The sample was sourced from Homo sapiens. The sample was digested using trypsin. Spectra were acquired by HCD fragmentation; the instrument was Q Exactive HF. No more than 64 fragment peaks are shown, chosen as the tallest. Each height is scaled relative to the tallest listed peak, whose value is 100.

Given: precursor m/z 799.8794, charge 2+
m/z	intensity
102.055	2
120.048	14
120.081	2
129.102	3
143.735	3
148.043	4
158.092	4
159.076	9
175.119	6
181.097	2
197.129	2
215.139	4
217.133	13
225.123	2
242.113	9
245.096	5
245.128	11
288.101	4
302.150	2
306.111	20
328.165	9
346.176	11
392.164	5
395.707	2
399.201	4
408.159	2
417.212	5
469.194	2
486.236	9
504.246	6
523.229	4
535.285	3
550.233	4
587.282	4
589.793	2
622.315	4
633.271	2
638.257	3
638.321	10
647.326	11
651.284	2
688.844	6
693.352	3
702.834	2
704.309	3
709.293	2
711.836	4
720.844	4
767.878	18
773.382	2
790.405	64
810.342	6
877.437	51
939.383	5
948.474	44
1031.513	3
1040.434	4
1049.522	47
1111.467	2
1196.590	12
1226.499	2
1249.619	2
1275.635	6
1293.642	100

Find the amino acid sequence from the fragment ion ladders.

Precursor at m/z 799.8794 and 2+, hence neutral mass 1597.744 Da.

y series, C-terminal residue first, counted from water plus a proton (19.018):
y1 175.119: +156.101 = R
y 535.285: +360.166 = a stretch that the mass alone does not identify
y 622.315: +87.030 = S
y 693.352: +71.037 = A
y 790.405: +97.053 = P
y 877.437: +87.032 = S
y 948.474: +71.037 = A
y 1049.522: +101.048 = T
y 1196.590: +147.068 = F
y 1293.642: +97.052 = P
From the final y ion to the whole peptide (MH+): 305.11 = a stretch that the mass alone does not identify

b ladder (N-terminus first), start = proton (1.007):
b2 159.076: +158.069 = a gap (could be A + S, or G + T, in either order)
b3 306.111: +147.035 = M(+15.99)
b5 550.233: +244.122 = a gap (could be F + P, or L/I + M, in either order)
b6 651.284: +101.051 = T

So far the sequence reads [158.069]M(+15.99)PFTASPAS[360.166]R, with masses in place of the unread parts.

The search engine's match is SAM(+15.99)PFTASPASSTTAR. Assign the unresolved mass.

158.069: SA, 158.069 by calculation
360.166: STTA, 360.164 by calculation
Its calculated mass is 1597.741 Da, and the precursor gives 1597.744.

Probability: 0.99
Explained peaks:
| m/z | ion |
|---|---|
| 120.081 | immonium F |
| 158.092 | y1-NH3 |
| 159.076 | b2 |
| 175.119 | y1 |
| 217.133 | int PF-CO |
| 242.113 | b3-CH4SO |
| 245.096 | int M(+15.99)P |
| 245.128 | int PF |
| 288.101 | b3-H2O |
| 306.111 | b3 |
| 328.165 | int PFT-H2O |
| 346.176 | int PFT |
| 392.164 | int M(+15.99)PF |
| 395.707 | y8++ |
| 417.212 | int PFTA |
| 486.236 | b5-CH4SO |
| 504.246 | int PFTAS |
| 535.285 | y5 |
| 550.233 | b5 |
| 587.282 | b6-CH4SO |
| 589.793 | y12-H2O++ |
| 622.315 | y6 |
| 633.271 | b6-H2O |
| 638.321 | y13-H2O++ |
| 647.326 | y13++ |
| 651.284 | b6 |
| 688.844 | y14-CH4SO++ |
| 693.352 | y7 |
| 704.309 | b7-H2O |
| 711.836 | y14-H2O++ |
| 720.844 | y14++ |
| 767.878 | precursor-CH4SO++ |
| 773.382 | y8-NH3 |
| 790.405 | y8 |
| 877.437 | y9 |
| 948.474 | y10 |
| 1031.513 | y11-H2O |
| 1049.522 | y11 |
| 1196.590 | y12 |
| 1275.635 | y13-H2O |
| 1293.642 | y13 |